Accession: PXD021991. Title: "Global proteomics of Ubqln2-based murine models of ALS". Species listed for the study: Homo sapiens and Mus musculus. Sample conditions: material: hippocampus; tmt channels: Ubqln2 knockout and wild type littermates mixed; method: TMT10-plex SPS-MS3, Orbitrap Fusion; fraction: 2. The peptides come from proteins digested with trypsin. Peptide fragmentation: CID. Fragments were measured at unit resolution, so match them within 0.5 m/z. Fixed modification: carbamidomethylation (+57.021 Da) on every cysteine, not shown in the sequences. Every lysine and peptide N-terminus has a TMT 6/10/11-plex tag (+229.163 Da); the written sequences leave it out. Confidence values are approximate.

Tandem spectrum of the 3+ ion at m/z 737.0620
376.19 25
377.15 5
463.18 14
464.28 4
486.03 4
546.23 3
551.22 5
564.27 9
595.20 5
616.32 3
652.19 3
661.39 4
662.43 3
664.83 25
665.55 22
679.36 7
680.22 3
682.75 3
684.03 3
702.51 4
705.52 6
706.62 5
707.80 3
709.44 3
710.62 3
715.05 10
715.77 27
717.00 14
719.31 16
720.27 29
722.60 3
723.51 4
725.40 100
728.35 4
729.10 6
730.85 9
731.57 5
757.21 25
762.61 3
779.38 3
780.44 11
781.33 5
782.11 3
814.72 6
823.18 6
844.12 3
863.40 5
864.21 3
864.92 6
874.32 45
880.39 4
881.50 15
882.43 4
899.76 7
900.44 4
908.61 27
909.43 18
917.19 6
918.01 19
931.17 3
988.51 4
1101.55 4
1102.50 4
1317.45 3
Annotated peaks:
376.19 → y1
377.15 → y1 isotope
463.18 → y2
464.28 → y2 isotope
551.22 → b9(2+)
564.27 → y3
616.32 → b4
661.39 → y4-H2O
664.83 → b11(2+)
679.36 → y4
680.22 → y4 isotope
715.77 → b12(2+)
780.44 → y5
781.33 → y5 isotope
863.40 → y6-H2O
864.21 → y6-H2O isotope
874.32 → b15(2+)
881.50 → y6
882.43 → y6 isotope
908.61 → b16-H2O(2+)
988.51 → b8
1101.55 → b9
Candidates:
* NNSAIDSGINLTTDTSK (prob. 0.99)
PTMs: only the fixed ones; Formula: C86[13C]8H159N23[15N]2O35; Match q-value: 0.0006